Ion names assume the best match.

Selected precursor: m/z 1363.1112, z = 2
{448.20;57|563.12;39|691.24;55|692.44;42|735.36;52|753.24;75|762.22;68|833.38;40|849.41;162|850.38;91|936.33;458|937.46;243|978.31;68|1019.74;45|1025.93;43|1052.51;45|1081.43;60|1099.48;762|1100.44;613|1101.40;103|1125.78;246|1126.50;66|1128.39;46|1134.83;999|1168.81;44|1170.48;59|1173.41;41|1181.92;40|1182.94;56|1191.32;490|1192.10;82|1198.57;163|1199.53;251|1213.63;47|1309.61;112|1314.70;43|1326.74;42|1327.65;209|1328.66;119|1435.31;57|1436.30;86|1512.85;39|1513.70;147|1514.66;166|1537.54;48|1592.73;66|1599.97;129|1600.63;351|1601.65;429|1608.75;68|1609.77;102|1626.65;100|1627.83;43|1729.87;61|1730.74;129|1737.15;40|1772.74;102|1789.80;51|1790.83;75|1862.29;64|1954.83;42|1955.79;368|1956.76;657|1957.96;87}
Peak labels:
ion	m/z
y4	448.20
y5	563.12
y6	691.24
y7	762.22
y8	849.41
y9	936.33
y10	1099.48
y11	1198.57
y12	1327.65
y13	1513.70
y14	1600.63
y15	1729.87
y17	1955.79
y20(2+)	1134.83
y21(2+)	1191.32
b15	1626.65
b16	1789.80
y10-H2O	1081.43
y12-H2O	1309.61
b8-NH3	753.24
b15-H2O	1608.75
b15-NH3	1609.77
b16-NH3	1772.74
b11 or y20-H2O(2+)	1125.78
y9 isotope	937.46
y10 isotope	1100.44
y12 isotope	1328.66
y13 isotope	1514.66
y14 isotope	1601.65
b15 isotope	1627.83
Best candidate: STGVLPTNPEESWQ[+0.9840]VYSSAQDSEGR (good)
Matched intensity: 71% | Bond coverage: 15 of 24 | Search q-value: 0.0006 | Measured neutral mass: 2724.208 Da | Order taken from the database: S1-V4, P6-N8, P9-E10, S22-R25

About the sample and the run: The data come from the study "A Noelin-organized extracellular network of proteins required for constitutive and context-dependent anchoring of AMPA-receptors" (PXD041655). Species listed for the study: Mus musculus and Rattus norvegicus. Sample conditions: method: Orbitrap Elite, nanoLC-MS/MS, CID top-10, positive; genotype: wild type; treatment: affinity purification with anti-His-tag antibody. Protein digestion was performed with trypsin. The peptide ions were fragmented by CID. The fragment scans are low resolution (about ±0.5 m/z).